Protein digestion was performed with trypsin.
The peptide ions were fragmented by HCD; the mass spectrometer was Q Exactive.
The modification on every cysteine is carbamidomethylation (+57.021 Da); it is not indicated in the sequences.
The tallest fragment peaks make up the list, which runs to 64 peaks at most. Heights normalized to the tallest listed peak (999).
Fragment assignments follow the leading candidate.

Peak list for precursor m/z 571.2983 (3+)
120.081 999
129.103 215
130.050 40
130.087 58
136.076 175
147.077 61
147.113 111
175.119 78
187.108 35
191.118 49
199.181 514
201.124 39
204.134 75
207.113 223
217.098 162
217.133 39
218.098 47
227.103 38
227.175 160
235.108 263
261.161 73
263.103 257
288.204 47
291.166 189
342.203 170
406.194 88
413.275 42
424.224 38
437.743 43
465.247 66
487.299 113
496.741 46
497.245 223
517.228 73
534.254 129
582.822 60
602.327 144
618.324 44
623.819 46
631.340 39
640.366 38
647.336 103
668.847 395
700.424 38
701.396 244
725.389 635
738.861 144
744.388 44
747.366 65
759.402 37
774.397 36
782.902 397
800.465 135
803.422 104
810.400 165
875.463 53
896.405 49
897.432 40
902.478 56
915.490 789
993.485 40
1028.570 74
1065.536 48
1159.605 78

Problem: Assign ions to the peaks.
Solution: 120.08 imm(F); 129.10 y1-H2O; 130.09 y1-NH3; 136.08 imm(Y); 147.11 y1; 187.11 y2-NH3; 204.13 y2; 235.11 a2; 263.10 b2; 291.17 y3; 406.19 y4; 517.23 y5-NH3; 534.25 y5; 582.82 y10++; 647.34 y6; 668.85 y12++; 725.39 y13++; 782.90 y14++; 810.40 y7; 902.48 b8; 1065.54 b9

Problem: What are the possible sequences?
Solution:
  FDLGDRVVYIQDSGK (confidence 90%)
Further peaks fit a co-eluting peptide: IIDVVDQALR (2+), giving 175.12 y1; 227.18 b2; 288.20 y2; 342.20 b3; 487.30 y4; 602.33 y5; 701.40 y6; 800.47 y7; 915.49 y8; 1028.57 y9